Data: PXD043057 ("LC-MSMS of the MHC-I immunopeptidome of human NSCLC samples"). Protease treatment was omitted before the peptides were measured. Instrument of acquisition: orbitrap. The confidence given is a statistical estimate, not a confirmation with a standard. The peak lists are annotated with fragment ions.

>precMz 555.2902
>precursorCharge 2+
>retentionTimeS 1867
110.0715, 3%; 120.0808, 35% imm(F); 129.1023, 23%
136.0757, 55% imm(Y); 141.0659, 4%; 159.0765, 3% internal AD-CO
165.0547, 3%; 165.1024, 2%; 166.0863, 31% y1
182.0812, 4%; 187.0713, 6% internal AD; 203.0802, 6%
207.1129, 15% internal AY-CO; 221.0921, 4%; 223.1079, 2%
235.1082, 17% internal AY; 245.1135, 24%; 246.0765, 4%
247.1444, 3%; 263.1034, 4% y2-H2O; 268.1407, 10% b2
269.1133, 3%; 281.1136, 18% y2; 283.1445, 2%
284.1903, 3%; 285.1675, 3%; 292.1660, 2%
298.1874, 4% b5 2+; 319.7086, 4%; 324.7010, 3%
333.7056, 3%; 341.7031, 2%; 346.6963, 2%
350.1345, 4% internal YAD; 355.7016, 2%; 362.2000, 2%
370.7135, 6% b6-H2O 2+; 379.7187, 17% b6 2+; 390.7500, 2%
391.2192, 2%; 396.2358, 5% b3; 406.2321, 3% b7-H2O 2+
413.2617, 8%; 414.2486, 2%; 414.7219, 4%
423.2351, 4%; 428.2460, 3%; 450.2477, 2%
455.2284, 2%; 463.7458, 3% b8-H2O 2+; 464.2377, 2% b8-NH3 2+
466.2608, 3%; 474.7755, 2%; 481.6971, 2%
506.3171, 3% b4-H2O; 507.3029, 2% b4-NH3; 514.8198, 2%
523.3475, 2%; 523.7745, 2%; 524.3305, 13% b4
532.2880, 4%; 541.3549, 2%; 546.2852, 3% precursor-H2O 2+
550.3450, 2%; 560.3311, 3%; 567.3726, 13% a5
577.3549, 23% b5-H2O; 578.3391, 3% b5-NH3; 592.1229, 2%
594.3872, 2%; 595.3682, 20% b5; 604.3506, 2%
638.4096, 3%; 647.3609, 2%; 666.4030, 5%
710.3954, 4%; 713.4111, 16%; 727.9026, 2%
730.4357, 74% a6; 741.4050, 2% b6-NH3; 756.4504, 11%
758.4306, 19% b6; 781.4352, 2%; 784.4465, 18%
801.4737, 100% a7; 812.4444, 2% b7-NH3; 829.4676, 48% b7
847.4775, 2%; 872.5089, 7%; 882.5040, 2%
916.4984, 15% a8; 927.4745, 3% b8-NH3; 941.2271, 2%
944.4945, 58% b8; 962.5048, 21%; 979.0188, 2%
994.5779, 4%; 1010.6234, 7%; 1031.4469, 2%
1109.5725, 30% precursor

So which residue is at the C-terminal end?
Phenylalanine, F.

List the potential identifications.
[-17.0265]-QRKKAYADF
Certainty: 99%